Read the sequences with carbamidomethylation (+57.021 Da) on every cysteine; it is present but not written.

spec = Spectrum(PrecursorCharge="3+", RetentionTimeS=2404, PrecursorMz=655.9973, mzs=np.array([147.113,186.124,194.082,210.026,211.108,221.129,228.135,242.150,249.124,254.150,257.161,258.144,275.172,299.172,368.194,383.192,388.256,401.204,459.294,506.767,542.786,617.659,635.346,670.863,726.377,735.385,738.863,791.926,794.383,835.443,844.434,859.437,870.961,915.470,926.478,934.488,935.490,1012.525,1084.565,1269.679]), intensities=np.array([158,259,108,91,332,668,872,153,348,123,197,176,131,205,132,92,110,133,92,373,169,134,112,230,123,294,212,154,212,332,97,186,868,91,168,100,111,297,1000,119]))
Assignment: TFLQADDAGLADTKDKEK - tentative, 60%
Observed mass: 1964.970 Da
Peaks accounted for: 147.113 (y1), 221.129 (a2), 242.150 (int AGL), 249.124 (b2), 258.144 (y2-H2O), 401.204 (int LADT), 738.863 (y14++), 794.383 (y15-NH3++), 859.437 (y16++), 934.488 (y8), 935.490 (y8 isotope)

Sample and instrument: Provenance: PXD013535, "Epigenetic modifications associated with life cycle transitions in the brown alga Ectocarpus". Sample origin: Ectocarpus siliculosus. Conditions of this sample: strain: Ec32; material: histones from isolated nuclei; extract: acid-extracted histones, SDS-PAGE gel band, protease digest. For digestion, trypsin was used. MS/MS on Q Exactive HF-X, fragmentation by HCD.